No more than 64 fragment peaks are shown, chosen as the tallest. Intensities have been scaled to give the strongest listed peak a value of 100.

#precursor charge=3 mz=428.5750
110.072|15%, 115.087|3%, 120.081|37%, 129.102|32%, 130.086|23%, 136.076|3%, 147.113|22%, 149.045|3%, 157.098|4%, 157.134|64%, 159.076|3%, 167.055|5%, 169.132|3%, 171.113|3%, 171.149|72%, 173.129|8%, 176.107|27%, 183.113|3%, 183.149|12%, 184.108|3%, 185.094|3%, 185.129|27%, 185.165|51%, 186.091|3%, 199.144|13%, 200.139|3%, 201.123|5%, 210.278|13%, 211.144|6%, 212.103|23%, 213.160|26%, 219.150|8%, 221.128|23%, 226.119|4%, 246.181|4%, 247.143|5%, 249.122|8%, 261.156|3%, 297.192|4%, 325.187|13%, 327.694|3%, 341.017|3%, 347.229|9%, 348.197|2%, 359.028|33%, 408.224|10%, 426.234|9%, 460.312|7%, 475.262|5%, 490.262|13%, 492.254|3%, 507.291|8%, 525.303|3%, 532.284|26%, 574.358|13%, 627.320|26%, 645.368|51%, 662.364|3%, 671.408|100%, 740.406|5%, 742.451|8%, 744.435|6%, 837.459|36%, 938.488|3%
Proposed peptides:
1. VVFTPLHGTANK | 0.99
Modified residues: none
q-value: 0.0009
Protein match: Phosphoglucomutase (pgcA, P18159)
Protein's organism: Bacillus subtilis
Neutral mass: 1282.703 Da
Fragment ions: y1 147.113, y2 261.156, y5 490.262, y6 627.320, y7 740.406, y8 837.459, b2 199.144, y1-H2O 129.102, y1-NH3 130.086, a2 171.149, immonium H 110.072, immonium F 120.081

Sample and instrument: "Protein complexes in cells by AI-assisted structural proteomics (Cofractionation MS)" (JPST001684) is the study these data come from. The sample derives from Bacillus subtilis subsp. subtilis str. 168. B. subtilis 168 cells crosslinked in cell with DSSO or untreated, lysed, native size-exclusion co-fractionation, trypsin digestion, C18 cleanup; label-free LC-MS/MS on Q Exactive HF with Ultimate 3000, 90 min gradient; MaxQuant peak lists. Experimental condition: strain: 168. The proteins underwent trypsin digestion.